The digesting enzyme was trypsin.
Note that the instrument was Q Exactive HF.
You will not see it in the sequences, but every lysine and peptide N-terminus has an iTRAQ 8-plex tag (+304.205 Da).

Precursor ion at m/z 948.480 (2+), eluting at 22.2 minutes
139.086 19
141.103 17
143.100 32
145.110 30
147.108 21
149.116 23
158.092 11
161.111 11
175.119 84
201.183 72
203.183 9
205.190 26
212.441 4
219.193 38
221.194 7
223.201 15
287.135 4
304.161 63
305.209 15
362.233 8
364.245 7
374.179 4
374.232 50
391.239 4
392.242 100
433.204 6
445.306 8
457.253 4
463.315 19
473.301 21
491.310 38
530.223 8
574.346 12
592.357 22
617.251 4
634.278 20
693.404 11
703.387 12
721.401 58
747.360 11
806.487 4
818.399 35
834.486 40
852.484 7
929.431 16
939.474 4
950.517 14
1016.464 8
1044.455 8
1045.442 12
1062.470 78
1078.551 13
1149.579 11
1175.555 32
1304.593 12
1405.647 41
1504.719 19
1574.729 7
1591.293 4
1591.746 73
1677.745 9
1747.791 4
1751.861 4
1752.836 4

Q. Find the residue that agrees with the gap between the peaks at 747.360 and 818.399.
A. That is a gap of 71.039, so it matches alanine (A) (residue mass 71.037).

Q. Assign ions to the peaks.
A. [(175.119, "y1 +R"), (304.161, "y2 +E"), (433.204, "y3 +E"), (634.278, "y5 +SN"), (747.360, "y6 +L"), (818.399, "y7 +A"), (1062.470, "y9 +N(deam)E"), (1175.555, "y10 +L"), (1304.593, "y11 +E"), (1405.647, "y12 +T"), (1504.719, "y13 +V"), (392.242, "b1 +S"), (491.310, "b2 +V"), (592.357, "b3 +T"), (721.401, "b4 +E"), (834.486, "b5 +L"), (1078.551, "b7 +N(deam)E"), (1149.579, "b8 +A"), (158.092, "y1-NH3"), (287.135, "y2-NH3"), (530.223, "y4-NH3"), (617.251, "y5-NH3"), (929.431, "y8-H2O"), (1044.455, "y9-H2O"), (1045.442, "y9-NH3"), (473.301, "b2-H2O"), (574.346, "b3-H2O"), (703.387, "b4-H2O"), (364.245, "a1"), (463.315, "a2"), (693.404, "a4"), (806.487, "a5"), (939.474, "precursor-H2O^2"), (305.209, "whole tag")]

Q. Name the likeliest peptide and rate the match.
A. SVTELN(deam)EALSNEER
Match probability: 90%

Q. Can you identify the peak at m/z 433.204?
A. The peak at m/z 433.204 is the ion y3, which here means the last 3 residues (EER), charge 1+.

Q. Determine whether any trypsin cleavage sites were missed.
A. None.